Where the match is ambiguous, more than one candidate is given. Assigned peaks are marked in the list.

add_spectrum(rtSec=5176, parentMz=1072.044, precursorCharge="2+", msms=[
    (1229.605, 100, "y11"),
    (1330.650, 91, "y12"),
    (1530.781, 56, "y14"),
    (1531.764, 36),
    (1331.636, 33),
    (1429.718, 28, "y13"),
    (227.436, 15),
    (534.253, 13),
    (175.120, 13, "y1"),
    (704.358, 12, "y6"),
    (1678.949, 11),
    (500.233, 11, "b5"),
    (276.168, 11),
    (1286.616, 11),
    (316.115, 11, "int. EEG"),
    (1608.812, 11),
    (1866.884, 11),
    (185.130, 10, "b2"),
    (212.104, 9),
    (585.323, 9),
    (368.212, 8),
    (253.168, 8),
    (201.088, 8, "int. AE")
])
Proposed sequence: LAEEGITVTPELADSIEAER, probability 0.90
Intensity explained: 65%
Cleavages seen: 8 of 19
Protein match: Glutathione hydrolase proenzyme (Pden_0660, A1AZS8)
Residues: 175-194
Neutral mass: 2142.073 Da

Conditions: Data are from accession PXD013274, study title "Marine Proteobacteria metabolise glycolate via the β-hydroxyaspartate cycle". Sample organism: Paracoccus denitrificans PD1222. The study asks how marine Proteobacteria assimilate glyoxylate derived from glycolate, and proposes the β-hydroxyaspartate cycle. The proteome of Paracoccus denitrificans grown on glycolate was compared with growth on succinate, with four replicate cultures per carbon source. The peptides result from digestion with trypsin. For these measurements the instrument was Q Exactive.